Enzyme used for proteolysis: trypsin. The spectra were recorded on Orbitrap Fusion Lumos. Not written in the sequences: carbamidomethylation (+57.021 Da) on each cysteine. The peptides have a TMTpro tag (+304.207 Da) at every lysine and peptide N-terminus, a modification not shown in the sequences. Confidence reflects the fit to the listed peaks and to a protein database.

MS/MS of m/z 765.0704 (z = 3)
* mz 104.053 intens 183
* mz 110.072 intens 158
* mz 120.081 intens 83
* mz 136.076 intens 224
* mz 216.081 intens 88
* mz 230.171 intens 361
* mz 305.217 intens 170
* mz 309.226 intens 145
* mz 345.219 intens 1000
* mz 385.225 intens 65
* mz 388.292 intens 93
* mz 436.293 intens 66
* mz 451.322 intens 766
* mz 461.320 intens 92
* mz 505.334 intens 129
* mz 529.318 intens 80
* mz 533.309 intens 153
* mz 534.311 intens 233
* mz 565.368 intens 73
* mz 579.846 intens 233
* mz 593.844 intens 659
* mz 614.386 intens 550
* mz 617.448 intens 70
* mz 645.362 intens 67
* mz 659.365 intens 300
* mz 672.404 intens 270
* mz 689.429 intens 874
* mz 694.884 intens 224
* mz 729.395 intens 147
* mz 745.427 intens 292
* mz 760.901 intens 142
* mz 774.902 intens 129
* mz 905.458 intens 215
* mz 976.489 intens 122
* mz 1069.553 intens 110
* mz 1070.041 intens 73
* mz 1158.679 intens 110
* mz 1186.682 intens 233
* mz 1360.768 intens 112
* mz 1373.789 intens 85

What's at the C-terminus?
It is lysine (K).

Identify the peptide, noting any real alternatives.
RLDPLTGEMACMYK
Match probability: 90%

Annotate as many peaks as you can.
{"104.053": "immonium M", "136.076": "immonium Y", "305.217": "cleaved tag", "345.219": "b3++", "451.322": "y1", "461.320": "b1", "529.318": "b7++", "593.844": "b8++", "614.386": "y2", "659.365": "b9++", "672.404": "b3-NH3", "689.429": "b3", "694.884": "b10++", "745.427": "y3", "774.902": "b11++", "905.458": "y4", "976.489": "y5", "1158.679": "a8", "1186.682": "b8"}

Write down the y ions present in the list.
y1, y2, y3, y4 and y5.

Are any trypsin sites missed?
Number missed: 1, directly after R1.

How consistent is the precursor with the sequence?
m/z calculated: 765.0715. Resulting error: -1.4 ppm.